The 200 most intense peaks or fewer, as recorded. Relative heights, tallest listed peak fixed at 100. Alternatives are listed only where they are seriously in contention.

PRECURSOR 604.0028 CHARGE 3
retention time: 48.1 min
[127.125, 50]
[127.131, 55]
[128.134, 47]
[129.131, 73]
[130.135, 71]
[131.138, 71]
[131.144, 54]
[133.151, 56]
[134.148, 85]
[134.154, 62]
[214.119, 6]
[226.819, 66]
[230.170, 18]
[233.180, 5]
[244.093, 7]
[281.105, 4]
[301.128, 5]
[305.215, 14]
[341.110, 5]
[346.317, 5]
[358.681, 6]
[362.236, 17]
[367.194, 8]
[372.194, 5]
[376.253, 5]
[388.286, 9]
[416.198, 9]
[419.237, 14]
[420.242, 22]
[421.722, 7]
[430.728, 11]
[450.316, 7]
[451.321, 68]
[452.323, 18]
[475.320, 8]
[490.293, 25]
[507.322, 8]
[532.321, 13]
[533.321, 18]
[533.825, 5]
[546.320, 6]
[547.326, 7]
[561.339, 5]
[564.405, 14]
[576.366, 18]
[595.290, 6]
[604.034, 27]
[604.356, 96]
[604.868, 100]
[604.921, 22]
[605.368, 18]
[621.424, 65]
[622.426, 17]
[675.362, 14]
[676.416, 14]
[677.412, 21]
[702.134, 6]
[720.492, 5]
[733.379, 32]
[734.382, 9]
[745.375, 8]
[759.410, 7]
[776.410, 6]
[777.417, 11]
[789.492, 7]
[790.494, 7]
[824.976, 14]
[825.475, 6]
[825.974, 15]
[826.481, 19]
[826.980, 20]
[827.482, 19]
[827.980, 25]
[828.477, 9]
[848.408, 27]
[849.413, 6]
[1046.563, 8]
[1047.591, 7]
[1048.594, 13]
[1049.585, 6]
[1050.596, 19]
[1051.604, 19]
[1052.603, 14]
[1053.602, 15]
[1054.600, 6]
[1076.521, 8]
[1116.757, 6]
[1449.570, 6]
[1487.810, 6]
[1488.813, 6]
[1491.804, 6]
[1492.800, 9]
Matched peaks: y(1) +K[TMTpro] = 451.321, y(2) +I = 564.405, y(3) +G = 621.424, y(4) +V = 720.492, b(1) +[TMTpro]-G = 362.236, b(2) +Q = 490.293, b(4) +NE = 733.379, b(5) +D = 848.408, intact tag = 305.215, tag reporter = 127.125, tag reporter = 127.131, tag reporter = 128.134, tag reporter = 129.131, tag reporter = 130.135, tag reporter = 131.138, tag reporter = 131.144, tag reporter = 133.151, tag reporter = 134.148, tag reporter = 134.154, y(1) isotope = 452.323, y(3) isotope = 622.426, b(4) isotope = 734.382, b(5) isotope = 849.413
First choice: [TMTpro]-GQNEDQNVGIK[TMTpro]
Confidence: confident, 99%
Mods: a TMTpro tag on the N-terminus and a TMTpro tag on K11
Calculated mass: 1808.9878 Da
Precursor mass error: -0.7 ppm
Residues the ladder does not order: N3-E4, Q6-N7

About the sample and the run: The digest was prepared with trypsin. The data come from Orbitrap Fusion Lumos.